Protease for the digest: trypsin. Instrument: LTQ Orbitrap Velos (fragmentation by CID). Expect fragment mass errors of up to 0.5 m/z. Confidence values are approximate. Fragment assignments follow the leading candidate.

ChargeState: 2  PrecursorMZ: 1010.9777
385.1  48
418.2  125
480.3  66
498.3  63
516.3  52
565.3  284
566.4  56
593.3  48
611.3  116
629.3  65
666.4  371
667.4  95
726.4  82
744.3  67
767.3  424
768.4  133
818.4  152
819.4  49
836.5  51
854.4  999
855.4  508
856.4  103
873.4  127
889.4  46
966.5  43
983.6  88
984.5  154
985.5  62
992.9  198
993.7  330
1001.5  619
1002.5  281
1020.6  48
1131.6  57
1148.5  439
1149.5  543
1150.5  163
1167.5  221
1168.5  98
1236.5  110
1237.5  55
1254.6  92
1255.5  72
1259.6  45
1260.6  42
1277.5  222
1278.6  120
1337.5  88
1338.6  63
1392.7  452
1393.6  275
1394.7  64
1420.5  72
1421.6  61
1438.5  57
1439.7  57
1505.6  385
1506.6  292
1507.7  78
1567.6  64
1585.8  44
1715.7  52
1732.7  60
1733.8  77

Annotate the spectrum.
b4-H2O 385.1
y4 418.2
b5-H2O 498.3
b5 516.3
y5 565.3
y5 M+1 566.4
b6-H2O 611.3
b6 629.3
y6 666.4
y6 M+1 667.4
b7-H2O 726.4
b7 744.3
y7 767.3
y7 M+1 768.4
y8-H2O 836.5
y8 854.4
y8 M+1 855.4
b8 873.4
y9-NH3 984.5
y9-NH3 M+1 985.5
y9 1001.5
b9 1020.6
y10-NH3 1131.6
y10 1148.5
b10-H2O 1149.5
b10-H2O M+1 1150.5
b10 1167.5
b10 M+1 1168.5
b11-H2O 1236.5
b11-H2O M+1 1237.5
b11 1254.6
b11 M+1 1255.5
y11-H2O 1259.6
y11 1277.5
y11 M+1 1278.6
b12-H2O 1337.5
b12-H2O M+1 1338.6
y12 1392.7
y12 M+1 1393.6
y13 1505.6
y13 M+1 1506.6
b14-H2O 1585.8
b15 1732.7
b15 M+1 1733.8

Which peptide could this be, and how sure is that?
TAETILDEFFSTTFEGGR, probability 99%

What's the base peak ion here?
m/z 854.4 corresponds to y8, i.e. the last 8 residues (STTFEGGR), charge 1+.